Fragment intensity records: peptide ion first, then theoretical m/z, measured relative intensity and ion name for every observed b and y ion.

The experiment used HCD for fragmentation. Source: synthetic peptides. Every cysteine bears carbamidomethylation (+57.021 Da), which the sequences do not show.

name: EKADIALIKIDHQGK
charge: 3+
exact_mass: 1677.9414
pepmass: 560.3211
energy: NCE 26
mz_values: [147.113,204.134,258.145,329.182,332.193,349.185,413.233,444.209,469.252,469.775,526.317,557.293,561.835,584.279,605.856,618.377,628.330,674.385,675.891,697.363,711.409,738.414,741.414,766.925,775.457,825.458,854.498,938.542,1051.626]
intensity_values: [54,76,27,39,55,51,122,23,137,76,69,18,172,104,56,148,36,40,179,194,1000,28,52,53,18,110,37,42,13]
ion: ["y1","y2","b2","b3","y3","y6++","y7++","b4","y4","y8++","y9++","b5","y10++","y5","b11++","y11++","b6","b12++","y12++","y6","y13++","b13++","b7","b14++","y14++","y7","b8","y8","y9"]

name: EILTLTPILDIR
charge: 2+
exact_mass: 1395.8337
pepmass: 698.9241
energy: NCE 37
mz_values: [175.119,243.134,288.203,356.218,363.729,403.230,414.253,457.266,516.314,570.350,629.398,726.451,827.499,940.583,1041.630,1154.714]
intensity_values: [143,340,1000,67,41,45,10,54,47,9,30,707,431,288,376,188]
ion: ["y1","b2","y2","b3","y6++","y3","y7++","b4","y4","b5","y5","y6","y7","y8","y9","y10"]

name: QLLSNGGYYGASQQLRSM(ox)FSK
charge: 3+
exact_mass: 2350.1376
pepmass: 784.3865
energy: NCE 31
mz_values: [147.113,234.145,242.150,355.234,381.213,614.311,615.281,649.830,678.340,759.872,771.382,841.404,869.914,884.466,898.425,955.447,998.963,1055.505,1140.583,1227.615,1355.674,1518.737]
intensity_values: [306,299,1000,541,111,211,191,192,625,757,159,295,327,130,1000,541,813,690,110,222,195,106]
ion: ["y1","y2","b2","b3","y3","y10++","y5","y11++","y12++","y13++","y6","y14++","y15++","y7","y16++","y17++","y18++","y19++","y9","y10","y12","y13"]

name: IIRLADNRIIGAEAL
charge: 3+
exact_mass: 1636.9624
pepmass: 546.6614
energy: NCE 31
mz_values: [132.102,203.139,227.175,383.277,476.788,533.330,589.872,618.383,653.901,682.425,718.423,753.941]
intensity_values: [325,127,109,9,27,14,50,69,211,58,1000,530]
ion: ["y1","y2","b2","b3","b8++","b9++","b10++","b11++","b12++","b6","b13++","b14++"]

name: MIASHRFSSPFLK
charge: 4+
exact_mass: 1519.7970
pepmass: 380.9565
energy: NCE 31
mz_values: [147.113,245.132,252.663,260.197,316.169,373.542,402.552,407.265,422.218,426.231,465.734,504.318,509.250,559.809,591.350,603.325,638.844,678.382,1017.493]
intensity_values: [1000,529,288,657,46,54,95,374,62,101,59,371,266,162,48,402,677,26,214]
ion: ["y1","b2","y4++","y2","b3","y9+++","y10+++","y3","b7++","y11+++","b8++","y4","b9++","y9++","y5","y10++","y11++","y6","b9"]

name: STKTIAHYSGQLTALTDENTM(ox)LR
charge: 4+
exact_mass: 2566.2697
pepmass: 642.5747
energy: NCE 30
mz_values: [159.095,175.119,189.087,288.203,317.182,370.208,435.238,463.577,487.256,498.227,536.286,554.769,558.633,587.796,602.351,644.338,650.329,694.862,730.381,761.383,779.372,786.923,894.399,894.960,902.473,995.446]
intensity_values: [89,266,196,134,83,99,206,173,117,128,421,87,167,955,117,418,710,388,1000,291,598,187,854,98,125,740]
ion: ["b3++","y1","b2","y2","b3","b7++","y3","b13+++","b14+++","y8++","y4","y9++","b16+++","b11++","b6","b12++","y5","b13++","b14++","y13++","y6","b15++","y7","b17++","b8","y8"]

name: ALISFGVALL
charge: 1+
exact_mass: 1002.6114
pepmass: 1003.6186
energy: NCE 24
mz_values: [245.186,298.213,385.245,415.292,472.313,532.313,589.334,619.381,688.403,706.413,759.440,819.497,872.524]
intensity_values: [22,26,28,21,21,47,114,80,387,94,1000,57,715]
ion: ["y2","b3","b4","y4","y5","b5","b6","y6","b7","y7","b8","y8","b9"]

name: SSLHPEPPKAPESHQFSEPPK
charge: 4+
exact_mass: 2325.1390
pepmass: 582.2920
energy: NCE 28
mz_values: [147.113,175.071,244.166,341.218,374.685,425.214,428.207,451.886,485.243,487.259,498.916,522.777,526.935,528.759,541.602,557.293,559.286,571.304,590.625,602.300,619.636,634.651,635.825,641.807,651.310,662.650,677.325,679.341,680.338,695.001,704.361,718.032,741.373,747.870,748.362,789.899,832.420,838.426,993.471]
intensity_values: [114,96,161,803,191,505,62,72,50,171,100,219,87,475,379,118,1000,81,126,83,76,690,161,483,576,544,391,110,412,117,401,114,100,223,313,106,216,210,64]
ion: ["y1","b2","y2","y3","b7++","b4","y11+++","y12+++","y8++","b9++","b14+++","b10++","y14+++","y9++","b15+++","y5","y15+++","b11++","b16+++","y16+++","b17+++","y17+++","b12++","y11++","b6","b18+++","y12++","b13++","y18+++","b19+++","y6","y19+++","y13++","b14++","b7","y14++","y7","y15++","b18++"]

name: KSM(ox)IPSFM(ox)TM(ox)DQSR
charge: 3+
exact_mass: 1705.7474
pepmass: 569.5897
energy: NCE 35
mz_values: [175.119,216.134,262.151,287.157,326.640,330.673,363.170,377.163,390.210,404.207,450.681,476.254,505.237,524.215,573.307,616.258,652.272,660.339,753.320,807.407,900.355,1055.490,1134.455]
intensity_values: [308,57,275,32,57,47,163,98,713,23,57,743,1000,27,34,143,612,694,808,708,127,28,25]
ion: ["y1","b2","y2","b5++","y5++","b6++","b3","y6++","y3","b7++","y7++","b4","y4","y8++","b5","y10++","y5","b6","y6","b7","y7","b9","y9"]

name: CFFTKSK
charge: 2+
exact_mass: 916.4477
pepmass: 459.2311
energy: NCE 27
mz_values: [147.113,234.145,308.106,362.240,463.287,610.356,757.424,771.349]
intensity_values: [545,255,322,135,322,1000,257,103]
ion: ["y1","y2","b2","y3","y4","y5","y6","b6"]

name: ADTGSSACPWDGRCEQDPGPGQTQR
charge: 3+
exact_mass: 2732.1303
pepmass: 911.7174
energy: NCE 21
mz_values: [175.119,187.071,288.119,303.178,343.683,345.140,404.225,420.720,432.173,478.233,519.205,542.263,590.242,681.281,686.358,686.799,743.379,750.272,761.296,764.850,793.360,825.817,840.432,847.325,850.874,889.846,943.914,947.360,955.459,992.440,995.886,1024.397,1033.404,1072.455,1083.518,1107.974,1148.431,1151.490,1195.006,1223.517,1274.040,1893.713]
intensity_values: [23,54,75,13,14,49,32,332,129,22,71,22,174,10,59,18,34,312,9,13,250,18,601,11,117,61,43,304,80,1000,15,27,25,432,16,194,45,222,107,99,38,18]
ion: ["y1","b2","b3","y2","y6++","b4","y3","y8++","b5","y9++","b6","y10++","b7","b13++","y6","y12++","y7","b8","b14++","y13++","y14++","b15++","y8","b9","y15++","b16++","y16++","b17++","y9","y17++","b18++","b19++","b10","y18++","y10","y19++","b11","y20++","y21++","y22++","y23++","b17"]